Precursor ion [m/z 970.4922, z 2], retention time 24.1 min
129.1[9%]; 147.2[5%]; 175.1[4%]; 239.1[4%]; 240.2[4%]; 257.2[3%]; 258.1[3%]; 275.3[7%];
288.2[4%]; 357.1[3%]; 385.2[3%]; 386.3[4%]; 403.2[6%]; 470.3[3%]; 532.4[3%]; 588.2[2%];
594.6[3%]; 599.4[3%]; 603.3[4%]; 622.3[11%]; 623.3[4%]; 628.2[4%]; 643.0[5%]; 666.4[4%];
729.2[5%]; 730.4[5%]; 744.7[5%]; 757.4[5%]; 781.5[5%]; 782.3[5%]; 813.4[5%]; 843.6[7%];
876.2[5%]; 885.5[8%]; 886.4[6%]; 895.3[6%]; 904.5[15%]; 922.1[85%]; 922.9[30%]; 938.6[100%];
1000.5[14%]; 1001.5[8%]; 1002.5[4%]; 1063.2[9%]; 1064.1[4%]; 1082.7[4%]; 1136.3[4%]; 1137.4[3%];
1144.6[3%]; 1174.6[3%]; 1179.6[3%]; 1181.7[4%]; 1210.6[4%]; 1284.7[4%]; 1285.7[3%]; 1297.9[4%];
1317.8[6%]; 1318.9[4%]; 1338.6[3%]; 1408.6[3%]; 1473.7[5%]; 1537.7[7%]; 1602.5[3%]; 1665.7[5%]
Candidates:
* AM(ox)RELLLSDEYAEQKK 90%
Calculated mass: 1938.9721 Da
Mass error: -1.1 ppm
Matched intensity: 17%
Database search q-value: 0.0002
Observed mass: 1938.970 Da
Order taken from the database: A1-L6, S8-D9
Matched peaks:
y1-H2O+ 129.1
y1+ 147.2
y2-H2O+ 257.2
y2+ 275.3
b3-H2O+ 357.1
y3-H2O+ 385.2
y3-NH3+ 386.3
y3+ 403.2
y4+ 532.4
b5-H2O+ 599.4
y5+ 603.3
b6+ 730.4
b7+ 843.6
y7+ 895.3
b10+ 1174.6
y10+ 1210.6
b12+ 1408.6
b13+ 1537.7
b14+ 1665.7

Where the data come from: Proteolytic enzyme: trypsin. Fragment spectra were generated by HCD and measured on Orbitrap Fusion. Fragment tolerance: 0.5 m/z.